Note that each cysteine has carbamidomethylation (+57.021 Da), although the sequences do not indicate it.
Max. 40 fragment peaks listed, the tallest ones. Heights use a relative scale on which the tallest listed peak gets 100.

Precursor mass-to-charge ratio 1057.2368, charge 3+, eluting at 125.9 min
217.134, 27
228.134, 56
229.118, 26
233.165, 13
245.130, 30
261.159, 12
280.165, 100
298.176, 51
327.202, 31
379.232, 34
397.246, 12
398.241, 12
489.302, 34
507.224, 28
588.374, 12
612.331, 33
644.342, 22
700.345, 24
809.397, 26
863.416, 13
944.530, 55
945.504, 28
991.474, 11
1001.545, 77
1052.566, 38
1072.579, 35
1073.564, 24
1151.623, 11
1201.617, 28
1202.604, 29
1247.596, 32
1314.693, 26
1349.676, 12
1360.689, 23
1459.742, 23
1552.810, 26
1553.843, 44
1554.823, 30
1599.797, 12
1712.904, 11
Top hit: IGMTQIFNADGVLVPVTVLEAGPCVVTQIK (prob. 90%)
Theoretical neutral mass: 3168.6927 Da | Intensity explained: 45% | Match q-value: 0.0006 | Order not fixed by the main ion series: I1-I6, F7-V12, P15-V18, P23-V25, T27-K30
Matched peaks:
y4 489.302
y5 588.374
y8 944.530
y9 1001.545
y10 1072.579
y11 1201.617
y12 1314.693
b6 644.342
b12 1247.596
b13 1360.689
b14 1459.742
PVT-H2O internal 280.165
PVT internal 298.176
VPVT internal 397.246

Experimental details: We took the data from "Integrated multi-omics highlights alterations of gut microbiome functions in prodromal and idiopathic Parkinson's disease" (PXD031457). Multi-omics study (metagenomics, metatranscriptomics, metabolomics and metaproteomics) of fecal microbiomes from people with Parkinson's disease, people with idiopathic REM sleep behaviour disorder (a prodrome of Parkinson's disease) and healthy controls. These runs are label-free metaproteomics of stool samples, aimed at functional differences of the gut microbiome between the groups. Conditions of this sample: organism: human gut metagenome; material: feces. The protein sample was treated with trypsin for digestion. Data were collected on Q Exactive HF.